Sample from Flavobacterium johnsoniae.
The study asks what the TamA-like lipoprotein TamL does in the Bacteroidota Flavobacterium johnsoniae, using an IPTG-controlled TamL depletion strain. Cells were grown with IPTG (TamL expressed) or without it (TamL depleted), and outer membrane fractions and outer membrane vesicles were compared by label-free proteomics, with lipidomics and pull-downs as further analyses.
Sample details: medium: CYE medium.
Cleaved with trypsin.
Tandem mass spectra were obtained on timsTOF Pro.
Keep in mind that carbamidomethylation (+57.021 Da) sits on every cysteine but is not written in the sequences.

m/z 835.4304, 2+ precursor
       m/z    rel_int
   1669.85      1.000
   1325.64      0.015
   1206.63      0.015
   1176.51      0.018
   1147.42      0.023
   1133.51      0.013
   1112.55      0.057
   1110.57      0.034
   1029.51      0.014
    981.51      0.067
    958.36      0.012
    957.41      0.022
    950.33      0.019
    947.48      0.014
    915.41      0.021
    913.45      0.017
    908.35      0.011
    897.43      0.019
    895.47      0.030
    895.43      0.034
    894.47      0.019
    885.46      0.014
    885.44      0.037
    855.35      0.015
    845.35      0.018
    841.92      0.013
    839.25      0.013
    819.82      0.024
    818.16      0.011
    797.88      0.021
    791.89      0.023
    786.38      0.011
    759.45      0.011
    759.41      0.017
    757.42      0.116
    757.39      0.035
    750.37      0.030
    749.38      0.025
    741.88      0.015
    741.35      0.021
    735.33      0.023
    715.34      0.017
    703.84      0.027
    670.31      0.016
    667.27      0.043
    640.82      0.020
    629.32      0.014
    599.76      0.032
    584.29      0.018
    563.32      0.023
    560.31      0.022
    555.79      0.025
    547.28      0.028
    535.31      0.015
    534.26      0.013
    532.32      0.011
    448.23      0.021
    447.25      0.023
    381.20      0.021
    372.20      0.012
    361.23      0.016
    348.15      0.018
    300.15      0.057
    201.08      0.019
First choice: VAEFLESHPNVNSVK (prob. 99%)
Calculated mass: 1668.8471 Da; Precursor error: -0.5 ppm; Share of listed intensity explained: 61%; Bonds covered: 7 of 14; Source protein: O-succinylhomoserine sulfhydrylase (metZ, A0A1J7CB06); Location: 271-285; Neutral mass: 1668.846 Da; Order not fixed by the main ion series: V1-A2, F4-L5, P9-V11, N12-K15
Fragment ions:
precursor 1669.85
y7 757.42
y9 981.51
b3 300.15
b8-H2O 895.43
y10 1110.57
y13^2+ 750.37
b13-H2O^2+ 703.84
y10^2+ 555.79
y4 447.25
b5 560.31
int(HPNV) 448.23
y8 894.47
b8 913.45
y13-NH3^2+ 741.88
y11-NH3 1206.63